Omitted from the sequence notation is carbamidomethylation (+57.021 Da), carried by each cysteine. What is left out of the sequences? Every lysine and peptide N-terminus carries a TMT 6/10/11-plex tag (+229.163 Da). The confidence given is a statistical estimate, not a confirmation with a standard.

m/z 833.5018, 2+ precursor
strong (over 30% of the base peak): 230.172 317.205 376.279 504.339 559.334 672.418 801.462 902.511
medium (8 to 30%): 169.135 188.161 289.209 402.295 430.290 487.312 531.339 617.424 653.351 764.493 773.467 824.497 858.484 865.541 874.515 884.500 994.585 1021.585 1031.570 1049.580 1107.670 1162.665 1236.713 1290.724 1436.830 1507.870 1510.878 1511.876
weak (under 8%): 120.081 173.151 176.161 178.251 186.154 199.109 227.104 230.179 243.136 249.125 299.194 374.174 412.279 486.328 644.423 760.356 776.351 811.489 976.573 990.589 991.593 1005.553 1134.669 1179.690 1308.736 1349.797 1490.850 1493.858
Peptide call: SIELETFLQK
Confidence in the match: 99%
Theoretical neutral mass: 1664.9755 Da; Precursor error: +8.1 ppm; Explained intensity: 81%; Backbone bonds with an ion: 9 of 9; Protein: UTP--glucose-1-phosphate uridylyltransferase (Dhaf_4514, B8FWL7); Position in protein: 73-82; Organism: Desulfitobacterium hafniense; Measured neutral mass: 1664.989 Da
Annotation:
F immonium	120.081
tag ion	230.172
internal IE	243.136
internal TF	249.125
a1	289.209
b1	317.205
y1	376.279
a2	402.295
b2-H2O	412.279
b2	430.290
y2-H2O	486.328
y2-NH3	487.312
y2	504.339
a3	531.339
b3	559.334
y3	617.424
a4	644.423
b4	672.418
y4	764.493
a5	773.467
b5	801.462
p-H2O 2+	824.497
y5	865.541
a6	874.515
b6-H2O	884.500
b6	902.511
y6-H2O	976.573
y6	994.585
a7	1021.585
b7-H2O	1031.570
b7	1049.580
y7	1107.670
a8	1134.669
b8	1162.665
y8	1236.713
b9	1290.724
y9	1349.797

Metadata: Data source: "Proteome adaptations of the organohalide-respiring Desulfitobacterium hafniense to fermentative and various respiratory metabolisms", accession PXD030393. organism=Desulfitobacterium hafniense DCB-2. Sample details: strain: DCB-2; material: cells; extract: OFF-Gel peptide fraction; fraction: 02. Digestion enzyme: trypsin. Recorded with HCD fragmentation (instrument: Orbitrap Fusion Lumos).